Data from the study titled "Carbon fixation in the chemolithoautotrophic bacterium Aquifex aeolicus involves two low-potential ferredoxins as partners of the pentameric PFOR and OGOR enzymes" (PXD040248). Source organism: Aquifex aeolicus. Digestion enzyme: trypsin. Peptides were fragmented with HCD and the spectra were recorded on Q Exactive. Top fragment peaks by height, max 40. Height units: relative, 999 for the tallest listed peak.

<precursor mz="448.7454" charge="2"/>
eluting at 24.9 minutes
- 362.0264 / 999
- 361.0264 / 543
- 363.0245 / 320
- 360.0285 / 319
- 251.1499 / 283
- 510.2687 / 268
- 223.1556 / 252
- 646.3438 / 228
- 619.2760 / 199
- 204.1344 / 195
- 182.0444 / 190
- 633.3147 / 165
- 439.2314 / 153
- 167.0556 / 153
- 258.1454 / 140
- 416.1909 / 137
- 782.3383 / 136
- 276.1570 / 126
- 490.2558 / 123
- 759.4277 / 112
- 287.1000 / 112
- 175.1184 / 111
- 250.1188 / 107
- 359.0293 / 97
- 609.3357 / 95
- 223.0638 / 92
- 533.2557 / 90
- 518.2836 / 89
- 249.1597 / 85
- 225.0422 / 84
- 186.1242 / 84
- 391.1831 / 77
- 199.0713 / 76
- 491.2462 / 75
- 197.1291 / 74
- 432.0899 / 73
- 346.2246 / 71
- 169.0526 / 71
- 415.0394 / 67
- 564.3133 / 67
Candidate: HLLAEEGK
Probability correct: 0.99
Mods: none
Elemental formula: C39H65N11O13
Precursor mass error: -0.1 ppm
Share of listed intensity explained: 21%
Cleavages seen: 5 of 7
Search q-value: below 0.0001
From protein: Homoserine dehydrogenase (thrA, O67677)
Organism: Aquifex aeolicus
Observed mass: 895.476 Da
Interpreted peaks:
y2-H2O 186.1242
y2 204.1344
a2 223.1556
b2 251.1499
b3-H2O 346.2246
y5 533.2557
b5 564.3133
y6 646.3438
y7 759.4277